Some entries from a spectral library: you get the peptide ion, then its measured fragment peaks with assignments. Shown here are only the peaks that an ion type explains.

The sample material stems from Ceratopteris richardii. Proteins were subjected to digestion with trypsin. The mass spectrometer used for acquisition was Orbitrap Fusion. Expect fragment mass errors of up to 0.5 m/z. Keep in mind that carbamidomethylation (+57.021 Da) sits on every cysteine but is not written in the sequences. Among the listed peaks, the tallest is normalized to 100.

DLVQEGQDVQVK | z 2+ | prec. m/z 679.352
328.2 42 b3
374.3 31 y3
456.1 25 b4
515.8 30 y9^2+
565.6 60 y10^2+
585.3 32 b5
588.3 26 y5
670.6 100 p-H2O^2+
770.3 13 b7
773.5 57 y7
885.5 24 b8 or y8-NH3
902.4 64 y8
903.6 34 y8 isotope
984.5 23 b9
1030.5 58 y9
1031.4 33 y9 isotope
1095.5 10 b10-NH3
1112.5 25 b10
1129.7 19 y10
1211.7 23 b11
1212.5 10 b11 isotope
Chance of being right: 0.99